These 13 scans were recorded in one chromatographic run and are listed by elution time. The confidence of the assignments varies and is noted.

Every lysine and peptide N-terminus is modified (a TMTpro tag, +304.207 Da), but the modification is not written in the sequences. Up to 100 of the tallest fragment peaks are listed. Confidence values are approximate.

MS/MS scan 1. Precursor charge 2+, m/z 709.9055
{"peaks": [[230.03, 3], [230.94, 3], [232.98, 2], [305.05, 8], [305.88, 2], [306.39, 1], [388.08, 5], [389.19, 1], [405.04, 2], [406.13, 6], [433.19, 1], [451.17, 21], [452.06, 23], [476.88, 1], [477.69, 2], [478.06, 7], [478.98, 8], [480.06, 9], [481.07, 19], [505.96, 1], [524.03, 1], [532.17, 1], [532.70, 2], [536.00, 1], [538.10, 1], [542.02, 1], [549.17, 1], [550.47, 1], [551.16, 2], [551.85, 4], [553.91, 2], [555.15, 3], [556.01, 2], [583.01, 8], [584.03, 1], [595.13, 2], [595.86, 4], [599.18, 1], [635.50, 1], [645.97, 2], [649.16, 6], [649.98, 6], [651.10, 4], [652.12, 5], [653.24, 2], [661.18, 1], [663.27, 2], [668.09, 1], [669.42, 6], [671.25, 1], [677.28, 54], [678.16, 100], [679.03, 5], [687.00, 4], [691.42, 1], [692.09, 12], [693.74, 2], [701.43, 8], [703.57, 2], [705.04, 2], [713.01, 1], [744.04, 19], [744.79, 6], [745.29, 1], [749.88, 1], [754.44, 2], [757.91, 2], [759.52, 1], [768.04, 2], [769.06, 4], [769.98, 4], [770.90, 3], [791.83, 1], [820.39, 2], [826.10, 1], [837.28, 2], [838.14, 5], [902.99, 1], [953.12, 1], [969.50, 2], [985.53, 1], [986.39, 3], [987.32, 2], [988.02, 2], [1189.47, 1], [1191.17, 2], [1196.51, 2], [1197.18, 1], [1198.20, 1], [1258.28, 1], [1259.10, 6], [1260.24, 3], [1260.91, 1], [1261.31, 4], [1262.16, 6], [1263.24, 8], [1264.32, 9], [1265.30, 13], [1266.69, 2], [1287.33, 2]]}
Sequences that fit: unidentified

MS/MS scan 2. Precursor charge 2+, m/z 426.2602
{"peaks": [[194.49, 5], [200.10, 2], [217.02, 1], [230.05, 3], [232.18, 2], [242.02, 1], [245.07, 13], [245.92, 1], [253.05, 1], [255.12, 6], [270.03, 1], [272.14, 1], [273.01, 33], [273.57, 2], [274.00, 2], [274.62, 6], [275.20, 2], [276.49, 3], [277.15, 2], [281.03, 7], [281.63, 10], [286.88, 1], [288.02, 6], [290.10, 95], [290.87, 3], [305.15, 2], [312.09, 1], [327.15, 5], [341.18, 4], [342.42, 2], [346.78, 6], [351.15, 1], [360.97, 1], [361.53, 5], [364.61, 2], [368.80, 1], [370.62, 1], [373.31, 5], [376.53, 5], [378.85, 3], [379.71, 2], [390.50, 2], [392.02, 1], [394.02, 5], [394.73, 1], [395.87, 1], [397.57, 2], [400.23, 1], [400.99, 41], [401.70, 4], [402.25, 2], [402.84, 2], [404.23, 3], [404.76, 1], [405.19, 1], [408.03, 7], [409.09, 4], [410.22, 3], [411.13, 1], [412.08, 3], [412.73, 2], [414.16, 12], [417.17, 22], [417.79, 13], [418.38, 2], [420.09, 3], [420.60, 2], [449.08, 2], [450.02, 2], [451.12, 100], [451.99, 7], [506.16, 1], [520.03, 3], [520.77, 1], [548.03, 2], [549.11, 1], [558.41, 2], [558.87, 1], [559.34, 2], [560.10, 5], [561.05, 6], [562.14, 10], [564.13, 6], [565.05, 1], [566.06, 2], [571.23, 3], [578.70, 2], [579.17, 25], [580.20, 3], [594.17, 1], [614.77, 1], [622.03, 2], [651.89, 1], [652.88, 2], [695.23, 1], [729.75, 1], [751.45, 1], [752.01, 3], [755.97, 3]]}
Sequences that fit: unassigned

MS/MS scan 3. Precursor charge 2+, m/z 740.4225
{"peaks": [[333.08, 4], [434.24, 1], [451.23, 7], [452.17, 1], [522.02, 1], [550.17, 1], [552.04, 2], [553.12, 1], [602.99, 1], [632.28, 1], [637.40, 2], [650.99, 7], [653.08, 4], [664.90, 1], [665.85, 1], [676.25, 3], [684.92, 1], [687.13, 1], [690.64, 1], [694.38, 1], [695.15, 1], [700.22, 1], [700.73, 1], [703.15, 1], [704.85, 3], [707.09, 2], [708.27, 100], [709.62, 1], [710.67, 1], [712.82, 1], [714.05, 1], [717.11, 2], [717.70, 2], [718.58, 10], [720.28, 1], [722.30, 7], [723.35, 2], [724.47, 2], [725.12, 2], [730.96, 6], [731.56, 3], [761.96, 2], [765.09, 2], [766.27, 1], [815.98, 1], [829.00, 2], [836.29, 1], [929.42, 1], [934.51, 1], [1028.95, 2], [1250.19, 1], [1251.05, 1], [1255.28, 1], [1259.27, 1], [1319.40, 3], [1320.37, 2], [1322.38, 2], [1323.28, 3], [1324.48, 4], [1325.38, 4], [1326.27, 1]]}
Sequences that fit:
* M(+15.99)VYDTVK, highly likely
Identified fragments: 451.23 [y(1)]

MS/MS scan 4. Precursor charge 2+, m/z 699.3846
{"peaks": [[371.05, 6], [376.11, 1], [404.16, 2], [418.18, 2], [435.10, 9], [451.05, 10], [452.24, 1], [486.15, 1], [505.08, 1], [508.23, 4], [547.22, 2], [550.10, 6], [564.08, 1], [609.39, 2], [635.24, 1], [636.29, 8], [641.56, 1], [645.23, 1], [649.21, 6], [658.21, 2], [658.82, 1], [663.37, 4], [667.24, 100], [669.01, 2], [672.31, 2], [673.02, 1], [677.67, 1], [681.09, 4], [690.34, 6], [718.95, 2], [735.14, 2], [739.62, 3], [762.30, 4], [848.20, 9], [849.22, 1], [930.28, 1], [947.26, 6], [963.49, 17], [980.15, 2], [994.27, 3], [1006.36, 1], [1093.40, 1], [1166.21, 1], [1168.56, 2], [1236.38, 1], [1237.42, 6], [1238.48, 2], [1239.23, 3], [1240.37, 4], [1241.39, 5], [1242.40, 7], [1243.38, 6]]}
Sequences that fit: no reliable match

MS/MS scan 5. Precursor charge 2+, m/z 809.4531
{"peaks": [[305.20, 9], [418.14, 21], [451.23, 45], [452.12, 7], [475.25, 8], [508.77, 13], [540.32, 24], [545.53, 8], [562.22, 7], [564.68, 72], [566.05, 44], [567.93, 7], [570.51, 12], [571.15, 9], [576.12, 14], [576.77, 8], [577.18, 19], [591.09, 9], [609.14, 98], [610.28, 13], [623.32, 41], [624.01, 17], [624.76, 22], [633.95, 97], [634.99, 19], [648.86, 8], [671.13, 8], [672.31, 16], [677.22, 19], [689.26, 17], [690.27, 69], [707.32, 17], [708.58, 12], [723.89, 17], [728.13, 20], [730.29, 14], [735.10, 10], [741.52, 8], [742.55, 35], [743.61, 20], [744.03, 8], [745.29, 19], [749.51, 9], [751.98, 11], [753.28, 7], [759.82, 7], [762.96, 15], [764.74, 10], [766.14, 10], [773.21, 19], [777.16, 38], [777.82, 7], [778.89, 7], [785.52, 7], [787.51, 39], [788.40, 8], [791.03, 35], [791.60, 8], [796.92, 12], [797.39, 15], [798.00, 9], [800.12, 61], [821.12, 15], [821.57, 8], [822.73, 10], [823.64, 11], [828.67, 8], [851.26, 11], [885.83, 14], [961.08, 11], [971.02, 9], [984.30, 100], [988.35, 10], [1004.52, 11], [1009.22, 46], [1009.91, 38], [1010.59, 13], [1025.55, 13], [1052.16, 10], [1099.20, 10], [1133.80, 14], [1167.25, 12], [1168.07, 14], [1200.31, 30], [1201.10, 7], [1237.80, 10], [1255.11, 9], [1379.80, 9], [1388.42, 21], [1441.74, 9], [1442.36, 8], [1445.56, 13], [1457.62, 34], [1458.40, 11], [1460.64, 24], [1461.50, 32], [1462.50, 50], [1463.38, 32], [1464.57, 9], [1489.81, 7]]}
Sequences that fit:
* LTDYPDGTK, about even
Identified fragments: 984.30 [y(6)]; 609.14 [y(3)]; 633.95 [b(3)]; 800.12 [precursor-H2O++]; 1009.22 [b(6)]; 451.23 [y(1)]; 1200.31 [y(8)]; 418.14 [b(1)]; 634.99 [b(3) iso1]; 821.12 [y(5)]; 797.39 [b(4)]; 610.28 [y(3) iso1]; 1167.25 [b(8)]; 1099.20 [y(7)]; 591.09 [y(3)-H2O]; 452.12 [y(1) iso1]

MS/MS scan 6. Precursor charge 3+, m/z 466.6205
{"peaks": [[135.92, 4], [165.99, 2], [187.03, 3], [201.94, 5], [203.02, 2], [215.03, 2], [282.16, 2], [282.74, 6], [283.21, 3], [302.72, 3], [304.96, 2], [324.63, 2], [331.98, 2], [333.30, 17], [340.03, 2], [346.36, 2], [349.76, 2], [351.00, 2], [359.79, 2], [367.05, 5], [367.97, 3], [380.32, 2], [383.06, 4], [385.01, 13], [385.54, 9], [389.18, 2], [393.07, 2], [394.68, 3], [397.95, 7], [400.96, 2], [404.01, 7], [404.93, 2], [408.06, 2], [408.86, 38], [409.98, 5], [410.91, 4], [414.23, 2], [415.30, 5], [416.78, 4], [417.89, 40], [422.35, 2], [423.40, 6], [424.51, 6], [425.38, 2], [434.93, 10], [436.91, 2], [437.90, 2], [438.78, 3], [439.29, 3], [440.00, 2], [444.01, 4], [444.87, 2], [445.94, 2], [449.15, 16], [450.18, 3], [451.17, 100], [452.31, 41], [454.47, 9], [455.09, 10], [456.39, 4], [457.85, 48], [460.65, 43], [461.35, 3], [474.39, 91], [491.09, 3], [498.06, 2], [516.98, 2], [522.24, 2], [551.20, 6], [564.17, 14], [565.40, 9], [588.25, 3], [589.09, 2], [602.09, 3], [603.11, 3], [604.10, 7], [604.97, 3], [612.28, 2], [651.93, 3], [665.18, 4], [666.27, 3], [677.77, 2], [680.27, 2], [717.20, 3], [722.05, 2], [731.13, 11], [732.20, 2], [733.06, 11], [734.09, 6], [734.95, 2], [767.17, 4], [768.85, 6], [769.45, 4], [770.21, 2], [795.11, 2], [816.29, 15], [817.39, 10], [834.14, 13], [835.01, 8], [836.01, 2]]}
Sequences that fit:
* EGLETLK, about even
Identified fragments: 451.17 [y(1)]; 474.39 [b(6)++]; 460.65 [precursor-H2O+++]; 452.31 [y(1) iso1]; 417.89 [b(5)++]; 408.86 [b(5)-H2O++]; 333.30 [y(3)++]; 816.29 [b(5)-H2O]; 564.17 [y(2)]; 834.14 [b(5)]; 733.06 [b(4)]; 454.47 [y(5)++]; 835.01 [b(5) iso1]; 604.10 [b(3)]; 734.09 [b(4) iso1]; 665.18 [y(3)]; 491.09 [b(2)]; 604.97 [b(3) iso1]

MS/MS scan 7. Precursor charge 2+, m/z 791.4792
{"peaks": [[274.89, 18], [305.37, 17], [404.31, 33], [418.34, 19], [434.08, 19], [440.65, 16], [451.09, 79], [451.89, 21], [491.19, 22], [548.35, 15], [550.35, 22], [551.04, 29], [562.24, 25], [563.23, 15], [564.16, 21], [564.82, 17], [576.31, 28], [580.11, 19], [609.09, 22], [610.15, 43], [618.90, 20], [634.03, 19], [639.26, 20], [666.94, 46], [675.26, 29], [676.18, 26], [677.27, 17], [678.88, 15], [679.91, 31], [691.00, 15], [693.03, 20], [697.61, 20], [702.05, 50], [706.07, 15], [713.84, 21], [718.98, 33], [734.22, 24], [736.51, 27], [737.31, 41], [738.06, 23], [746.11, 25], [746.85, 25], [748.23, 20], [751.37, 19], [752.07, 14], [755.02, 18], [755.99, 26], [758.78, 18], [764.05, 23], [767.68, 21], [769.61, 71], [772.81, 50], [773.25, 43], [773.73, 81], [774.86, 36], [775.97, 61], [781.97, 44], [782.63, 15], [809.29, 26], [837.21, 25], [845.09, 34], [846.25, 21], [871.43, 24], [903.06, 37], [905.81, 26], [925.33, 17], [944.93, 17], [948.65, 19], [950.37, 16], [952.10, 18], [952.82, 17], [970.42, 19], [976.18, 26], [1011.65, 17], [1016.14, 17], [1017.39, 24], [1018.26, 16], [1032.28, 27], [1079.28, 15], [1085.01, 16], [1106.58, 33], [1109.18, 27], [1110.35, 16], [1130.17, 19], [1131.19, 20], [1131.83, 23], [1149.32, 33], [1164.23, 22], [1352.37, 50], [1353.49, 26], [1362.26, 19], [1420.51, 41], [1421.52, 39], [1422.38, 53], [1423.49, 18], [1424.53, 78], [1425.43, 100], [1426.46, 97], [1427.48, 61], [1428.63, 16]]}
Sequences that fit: no reliable match

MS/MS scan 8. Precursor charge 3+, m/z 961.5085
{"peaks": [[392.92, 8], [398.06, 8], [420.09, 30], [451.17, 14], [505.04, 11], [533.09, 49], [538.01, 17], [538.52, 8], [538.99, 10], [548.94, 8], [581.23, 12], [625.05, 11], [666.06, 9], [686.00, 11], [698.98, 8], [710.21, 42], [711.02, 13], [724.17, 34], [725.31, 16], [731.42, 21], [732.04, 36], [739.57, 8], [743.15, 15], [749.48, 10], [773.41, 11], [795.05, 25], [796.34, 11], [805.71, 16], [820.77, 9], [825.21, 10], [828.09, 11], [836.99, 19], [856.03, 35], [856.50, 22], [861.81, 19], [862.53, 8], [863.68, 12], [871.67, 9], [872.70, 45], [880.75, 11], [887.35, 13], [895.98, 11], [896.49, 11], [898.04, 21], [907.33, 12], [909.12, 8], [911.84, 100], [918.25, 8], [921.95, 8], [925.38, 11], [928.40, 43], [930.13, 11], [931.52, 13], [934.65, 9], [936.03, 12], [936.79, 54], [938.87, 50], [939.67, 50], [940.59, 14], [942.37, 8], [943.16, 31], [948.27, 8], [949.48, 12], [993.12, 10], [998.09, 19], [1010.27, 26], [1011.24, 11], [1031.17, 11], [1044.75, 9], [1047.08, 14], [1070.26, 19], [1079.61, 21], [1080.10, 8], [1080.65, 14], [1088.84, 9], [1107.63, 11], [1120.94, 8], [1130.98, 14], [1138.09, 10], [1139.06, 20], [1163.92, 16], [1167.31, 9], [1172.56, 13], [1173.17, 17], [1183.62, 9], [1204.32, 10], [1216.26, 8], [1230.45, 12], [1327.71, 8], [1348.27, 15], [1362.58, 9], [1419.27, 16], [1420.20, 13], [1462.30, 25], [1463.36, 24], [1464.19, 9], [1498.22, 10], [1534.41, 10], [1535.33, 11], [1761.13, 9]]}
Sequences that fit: not identified

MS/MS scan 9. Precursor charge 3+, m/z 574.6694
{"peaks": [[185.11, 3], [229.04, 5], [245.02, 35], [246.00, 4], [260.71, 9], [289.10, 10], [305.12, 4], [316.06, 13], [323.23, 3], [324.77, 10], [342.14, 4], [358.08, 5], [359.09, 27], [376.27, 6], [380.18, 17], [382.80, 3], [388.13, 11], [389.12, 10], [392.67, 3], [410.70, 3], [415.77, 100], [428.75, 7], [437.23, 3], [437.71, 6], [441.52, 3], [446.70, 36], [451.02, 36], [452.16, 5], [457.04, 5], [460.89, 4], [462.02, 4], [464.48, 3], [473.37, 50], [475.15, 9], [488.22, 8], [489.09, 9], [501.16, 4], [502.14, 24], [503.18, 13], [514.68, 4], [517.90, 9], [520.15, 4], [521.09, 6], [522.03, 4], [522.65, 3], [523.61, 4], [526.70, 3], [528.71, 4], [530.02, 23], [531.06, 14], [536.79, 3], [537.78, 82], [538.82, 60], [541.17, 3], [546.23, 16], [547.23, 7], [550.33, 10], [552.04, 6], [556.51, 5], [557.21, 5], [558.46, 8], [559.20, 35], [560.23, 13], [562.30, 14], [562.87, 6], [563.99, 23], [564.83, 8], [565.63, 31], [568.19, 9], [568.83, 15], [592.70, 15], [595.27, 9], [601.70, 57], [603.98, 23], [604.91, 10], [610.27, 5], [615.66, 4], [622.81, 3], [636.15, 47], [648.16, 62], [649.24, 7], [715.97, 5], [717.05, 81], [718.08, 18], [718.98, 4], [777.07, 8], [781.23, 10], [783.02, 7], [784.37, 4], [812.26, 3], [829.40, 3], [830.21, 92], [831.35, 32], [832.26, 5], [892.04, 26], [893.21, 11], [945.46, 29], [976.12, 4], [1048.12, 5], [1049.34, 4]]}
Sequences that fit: no confident match

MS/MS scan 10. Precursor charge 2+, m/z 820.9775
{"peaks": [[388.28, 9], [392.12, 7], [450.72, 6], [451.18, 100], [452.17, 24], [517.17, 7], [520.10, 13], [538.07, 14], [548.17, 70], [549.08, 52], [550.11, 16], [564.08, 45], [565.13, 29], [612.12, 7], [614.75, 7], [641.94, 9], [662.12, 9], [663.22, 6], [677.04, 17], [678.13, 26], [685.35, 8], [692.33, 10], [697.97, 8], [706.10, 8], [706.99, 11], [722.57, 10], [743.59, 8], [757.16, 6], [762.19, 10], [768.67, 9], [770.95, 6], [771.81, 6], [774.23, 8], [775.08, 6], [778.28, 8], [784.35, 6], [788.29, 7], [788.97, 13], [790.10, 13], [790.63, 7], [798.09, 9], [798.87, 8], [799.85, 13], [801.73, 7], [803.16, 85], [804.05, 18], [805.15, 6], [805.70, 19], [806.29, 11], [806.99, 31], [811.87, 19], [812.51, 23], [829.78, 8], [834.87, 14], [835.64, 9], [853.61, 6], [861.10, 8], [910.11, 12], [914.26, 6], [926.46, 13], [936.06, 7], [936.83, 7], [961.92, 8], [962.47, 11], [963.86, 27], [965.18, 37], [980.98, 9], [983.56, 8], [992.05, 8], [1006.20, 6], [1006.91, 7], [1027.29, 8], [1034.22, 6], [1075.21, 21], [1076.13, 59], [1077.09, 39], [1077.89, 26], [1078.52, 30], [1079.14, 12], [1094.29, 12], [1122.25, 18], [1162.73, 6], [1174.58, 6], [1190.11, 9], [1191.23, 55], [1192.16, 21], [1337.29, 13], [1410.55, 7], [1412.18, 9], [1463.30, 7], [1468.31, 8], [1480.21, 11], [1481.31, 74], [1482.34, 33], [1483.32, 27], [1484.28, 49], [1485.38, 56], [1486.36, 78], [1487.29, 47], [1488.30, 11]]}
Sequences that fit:
* SQWEEILK, more likely than not
Identified fragments: 451.18 [y(1)]; 564.08 [y(2)]; 678.13 [a(3)]; 452.17 [y(1) iso1]; 811.87 [precursor-H2O++]; 520.10 [b(2)]; 806.29 [y(4)]; 706.10 [b(3)]; 788.29 [y(4)-H2O]; 392.12 [b(1)]

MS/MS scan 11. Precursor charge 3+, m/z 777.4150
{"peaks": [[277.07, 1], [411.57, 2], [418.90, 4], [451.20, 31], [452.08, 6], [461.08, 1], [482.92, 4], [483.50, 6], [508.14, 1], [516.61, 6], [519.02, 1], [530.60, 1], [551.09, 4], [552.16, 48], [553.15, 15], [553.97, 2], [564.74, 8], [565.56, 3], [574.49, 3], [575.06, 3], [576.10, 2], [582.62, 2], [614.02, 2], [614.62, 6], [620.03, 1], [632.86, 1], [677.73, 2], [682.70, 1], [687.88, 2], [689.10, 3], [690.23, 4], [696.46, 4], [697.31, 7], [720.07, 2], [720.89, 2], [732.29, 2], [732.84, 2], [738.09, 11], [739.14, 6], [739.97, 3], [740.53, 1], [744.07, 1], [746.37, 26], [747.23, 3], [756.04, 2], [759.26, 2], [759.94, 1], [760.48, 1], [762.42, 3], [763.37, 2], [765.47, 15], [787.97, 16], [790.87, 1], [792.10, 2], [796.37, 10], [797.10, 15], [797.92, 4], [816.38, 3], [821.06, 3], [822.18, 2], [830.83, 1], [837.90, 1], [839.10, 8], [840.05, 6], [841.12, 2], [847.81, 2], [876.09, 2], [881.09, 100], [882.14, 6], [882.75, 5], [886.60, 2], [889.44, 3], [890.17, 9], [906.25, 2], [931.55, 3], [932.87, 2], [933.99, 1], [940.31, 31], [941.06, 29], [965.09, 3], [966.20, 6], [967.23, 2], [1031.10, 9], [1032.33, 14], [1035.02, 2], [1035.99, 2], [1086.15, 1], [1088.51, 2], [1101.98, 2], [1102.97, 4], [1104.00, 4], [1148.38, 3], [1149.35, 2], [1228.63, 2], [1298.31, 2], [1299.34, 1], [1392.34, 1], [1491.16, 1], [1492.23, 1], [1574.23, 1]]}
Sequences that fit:
* SSAQLDEIDEVTWTK, highly likely
Identified fragments: 881.09 [b(13)-H2O++]; 552.16 [y(2)]; 451.20 [y(1)]; 940.31 [b(14)++]; 746.37 [b(11)++]; 787.97 [b(12)-H2O++]; 553.15 [y(2) iso1]; 797.10 [b(12)++]; 738.09 [y(3)]; 890.17 [b(13)++]; 739.14 [y(3) iso1]; 452.08 [y(1) iso1]; 1148.38 [b(8)]; 1149.35 [b(8) iso1]

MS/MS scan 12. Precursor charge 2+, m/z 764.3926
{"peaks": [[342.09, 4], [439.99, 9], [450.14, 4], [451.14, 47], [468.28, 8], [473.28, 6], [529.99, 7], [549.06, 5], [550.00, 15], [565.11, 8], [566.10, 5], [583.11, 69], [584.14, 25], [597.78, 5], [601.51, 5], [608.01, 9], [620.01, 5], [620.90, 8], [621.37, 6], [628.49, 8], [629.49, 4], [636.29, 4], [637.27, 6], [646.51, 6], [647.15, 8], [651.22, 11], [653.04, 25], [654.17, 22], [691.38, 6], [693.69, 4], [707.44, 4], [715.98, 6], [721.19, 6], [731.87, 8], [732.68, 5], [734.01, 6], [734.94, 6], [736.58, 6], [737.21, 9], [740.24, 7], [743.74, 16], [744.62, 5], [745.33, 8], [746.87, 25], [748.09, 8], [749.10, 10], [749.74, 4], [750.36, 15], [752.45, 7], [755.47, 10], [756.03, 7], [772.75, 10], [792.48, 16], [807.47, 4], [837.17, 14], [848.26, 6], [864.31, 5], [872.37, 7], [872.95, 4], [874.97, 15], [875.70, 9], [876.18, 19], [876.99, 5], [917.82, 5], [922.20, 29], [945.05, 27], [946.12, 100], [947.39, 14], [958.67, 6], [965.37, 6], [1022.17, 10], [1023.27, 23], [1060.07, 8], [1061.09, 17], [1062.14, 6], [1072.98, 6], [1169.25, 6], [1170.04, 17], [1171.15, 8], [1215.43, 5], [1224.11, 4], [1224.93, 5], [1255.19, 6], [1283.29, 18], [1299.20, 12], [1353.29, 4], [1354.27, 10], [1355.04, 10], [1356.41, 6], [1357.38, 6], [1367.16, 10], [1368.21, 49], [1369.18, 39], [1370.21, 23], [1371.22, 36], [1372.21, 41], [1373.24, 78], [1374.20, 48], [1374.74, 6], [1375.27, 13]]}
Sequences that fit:
* YDYEFFLAR, about even
Identified fragments: 583.11 [b(2)]; 945.05 [y(7)]; 653.04 [y(5)]; 584.14 [b(2) iso1]; 1022.17 [b(5)]; 755.47 [precursor-H2O++]; 439.99 [a(1)]; 468.28 [b(1)]; 565.11 [b(2)-H2O]; 1169.25 [b(6)]

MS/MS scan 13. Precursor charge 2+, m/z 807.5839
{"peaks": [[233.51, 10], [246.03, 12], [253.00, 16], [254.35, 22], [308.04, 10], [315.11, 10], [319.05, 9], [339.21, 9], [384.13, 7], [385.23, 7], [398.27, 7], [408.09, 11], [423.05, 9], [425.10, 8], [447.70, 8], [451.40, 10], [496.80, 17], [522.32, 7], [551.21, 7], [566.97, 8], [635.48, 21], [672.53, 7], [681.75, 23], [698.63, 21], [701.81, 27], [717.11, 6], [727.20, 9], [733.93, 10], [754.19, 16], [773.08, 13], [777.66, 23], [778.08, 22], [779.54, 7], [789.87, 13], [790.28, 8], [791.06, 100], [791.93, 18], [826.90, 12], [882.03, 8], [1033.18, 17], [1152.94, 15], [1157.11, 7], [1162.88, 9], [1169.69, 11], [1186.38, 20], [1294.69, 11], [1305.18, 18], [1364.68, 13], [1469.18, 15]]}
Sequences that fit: not identified

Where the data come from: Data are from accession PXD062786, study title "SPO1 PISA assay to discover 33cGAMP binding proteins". Organism of origin: Bacillus phage SPO1. The sample: material: phage-infected cell lysate; extract: soluble protein after heat treatment (PISA); multiplexed conditions: buffer control, 3′3′-cGAMP 200 µM, 3′3′-cGG 200 µM; heat gradient 48–58 °C. Digestion protease: trypsin. Spectra were recorded on Orbitrap Eclipse using CID fragmentation. Fragment m/z values are accurate only to about 0.5.